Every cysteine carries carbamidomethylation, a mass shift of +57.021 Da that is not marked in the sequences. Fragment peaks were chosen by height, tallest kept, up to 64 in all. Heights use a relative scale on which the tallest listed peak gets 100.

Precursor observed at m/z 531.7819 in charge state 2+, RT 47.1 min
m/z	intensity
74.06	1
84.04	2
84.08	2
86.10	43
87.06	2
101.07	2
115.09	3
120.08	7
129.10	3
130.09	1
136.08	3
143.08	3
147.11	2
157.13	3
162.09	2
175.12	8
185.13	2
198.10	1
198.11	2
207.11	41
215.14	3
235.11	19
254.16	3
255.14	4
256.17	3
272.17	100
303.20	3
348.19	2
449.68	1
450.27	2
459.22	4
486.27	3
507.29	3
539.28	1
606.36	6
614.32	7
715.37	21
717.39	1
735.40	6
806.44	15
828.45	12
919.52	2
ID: SFLTQVDPR
Assignment confidence: 99%
Calculated mass: 1061.5506 Da | Mass error: -1.2 ppm | Intensity explained: 79% | Backbone bonds with an ion: 6 of 8 | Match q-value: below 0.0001 | Protein's organism: Schistosoma mansoni | Residues whose order the peaks leave open: S1-F2, V6-D7
Matched peaks: 175.12 = y1 +R, 272.17 = y2 +P, 486.27 = y4 +VD, 614.32 = y5 +Q, 715.37 = y6 +T, 828.45 = y7 +L, 235.11 = b2 +SF, 348.19 = b3 +L, 254.16 = y2-H2O, 255.14 = y2-NH3, 207.11 = a2, 215.14 = LT internal, 74.06 = immonium T, 84.04 = immonium Q-NH3, 86.10 = immonium L/I, 101.07 = immonium Q, 120.08 = immonium F
Another precursor seems to contribute: AAIAEVGFGVK, 2+, precursor 531.30. Ions: 143.08 = b2, 147.11 = y1, 256.17 = b3, 303.20 = y3, 450.27 = y4, 507.29 = y5, 606.36 = y6, 735.40 = y7, 806.44 = y8, 919.52 = y9

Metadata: The sample was prepared from Schistosoma mansoni. The sample: material: esophageal fragment of adult worm; time: adult, 45 days after mouse infection. Cleaved with trypsin. The peptides were measured on Q Exactive HF.